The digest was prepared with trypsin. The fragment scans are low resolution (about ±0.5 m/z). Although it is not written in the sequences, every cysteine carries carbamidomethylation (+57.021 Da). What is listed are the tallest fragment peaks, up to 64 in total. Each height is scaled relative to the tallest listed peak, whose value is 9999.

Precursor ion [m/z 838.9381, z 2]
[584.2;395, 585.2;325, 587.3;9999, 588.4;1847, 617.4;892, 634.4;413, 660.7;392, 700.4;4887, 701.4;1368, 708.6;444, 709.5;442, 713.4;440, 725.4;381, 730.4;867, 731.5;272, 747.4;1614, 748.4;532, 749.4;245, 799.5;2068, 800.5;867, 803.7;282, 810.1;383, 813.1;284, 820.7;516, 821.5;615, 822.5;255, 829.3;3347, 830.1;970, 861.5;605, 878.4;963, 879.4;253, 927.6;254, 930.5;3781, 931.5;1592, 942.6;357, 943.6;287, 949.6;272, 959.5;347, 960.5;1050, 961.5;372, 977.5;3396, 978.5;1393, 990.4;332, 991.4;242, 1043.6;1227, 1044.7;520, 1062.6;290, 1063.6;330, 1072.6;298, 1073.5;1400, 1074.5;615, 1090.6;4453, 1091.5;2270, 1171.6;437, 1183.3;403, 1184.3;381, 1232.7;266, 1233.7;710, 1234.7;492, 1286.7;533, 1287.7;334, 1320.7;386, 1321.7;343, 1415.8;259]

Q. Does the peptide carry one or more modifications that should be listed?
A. No.

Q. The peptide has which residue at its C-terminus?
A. Arginine, R.

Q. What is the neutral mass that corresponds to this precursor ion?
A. A neutral mass of 1675.862 Da follows from (m/z − 1.00728) × 2.

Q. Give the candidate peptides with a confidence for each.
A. YNIDQIMVIPEVSR 0.99

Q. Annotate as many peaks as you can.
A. 587.3 is y5, 588.4 is y5 M+1, 634.4 is b5, 700.4 is y6, 701.4 is y6 M+1, 730.4 is b6-NH3, 731.5 is b6-NH3 M+1, 747.4 is b6, 748.4 is b6 M+1, 799.5 is y7, 800.5 is y7 M+1, 861.5 is b7-NH3, 878.4 is b7, 879.4 is b7 M+1, 930.5 is y8, 931.5 is y8 M+1, 959.5 is b8-H2O, 960.5 is b8-NH3, 961.5 is b8-NH3 M+1, 977.5 is b8, 978.5 is b8 M+1, 1043.6 is y9, 1044.7 is y9 M+1, 1062.6 is a9, 1072.6 is b9-H2O, 1073.5 is b9-NH3, 1074.5 is b9-NH3 M+1, 1090.6 is b9, 1091.5 is b9 M+1, 1171.6 is y10, 1286.7 is y11, 1287.7 is y11 M+1, 1415.8 is b12

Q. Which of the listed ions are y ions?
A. y5, y6, y7, y8, y9, y10 and y11.